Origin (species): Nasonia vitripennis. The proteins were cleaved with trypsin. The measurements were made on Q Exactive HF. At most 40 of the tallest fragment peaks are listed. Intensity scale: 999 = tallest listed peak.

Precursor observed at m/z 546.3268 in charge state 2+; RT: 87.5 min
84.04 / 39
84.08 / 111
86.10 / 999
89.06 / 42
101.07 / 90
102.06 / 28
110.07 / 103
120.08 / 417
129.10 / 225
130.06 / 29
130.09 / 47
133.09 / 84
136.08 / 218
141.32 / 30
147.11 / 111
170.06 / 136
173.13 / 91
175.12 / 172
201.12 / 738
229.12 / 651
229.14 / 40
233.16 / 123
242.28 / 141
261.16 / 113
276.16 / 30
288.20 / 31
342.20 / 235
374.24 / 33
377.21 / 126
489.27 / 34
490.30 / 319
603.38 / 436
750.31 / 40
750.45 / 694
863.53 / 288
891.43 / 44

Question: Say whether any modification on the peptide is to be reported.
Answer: No, there is none to report.

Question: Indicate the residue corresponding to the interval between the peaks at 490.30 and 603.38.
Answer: The separation is 113.08, consistent with leucine or isoleucine (L/I) at residue mass 113.08.

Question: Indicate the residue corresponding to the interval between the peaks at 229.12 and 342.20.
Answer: The gap amounts to 113.08; the matching residue is leucine or isoleucine (L/I) at residue mass 113.08.

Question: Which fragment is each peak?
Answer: y1 +R (175.12); y2 +T (276.16); y3 +T (377.21); y4 +L (490.30); y5 +L (603.38); y6 +F (750.45); y7 +L (863.53); b2 +DL (229.12); b3 +L (342.20); b4 +F (489.27); a2 (201.12); internal LF-CO (233.16); internal LF (261.16); imm L/I (86.10); imm F (120.08)

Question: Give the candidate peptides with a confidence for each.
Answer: DLLFLLTTR, 99%

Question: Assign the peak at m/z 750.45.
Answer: Assignment for m/z 750.45: y6, i.e. the last 6 residues (FLLTTR), charge 1+.

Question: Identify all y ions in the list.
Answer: y1, y2, y3, y4, y5, y6 and y7.

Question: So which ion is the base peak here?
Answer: The peak at m/z 86.10 is imm L/I: the immonium ion of leucine or isoleucine.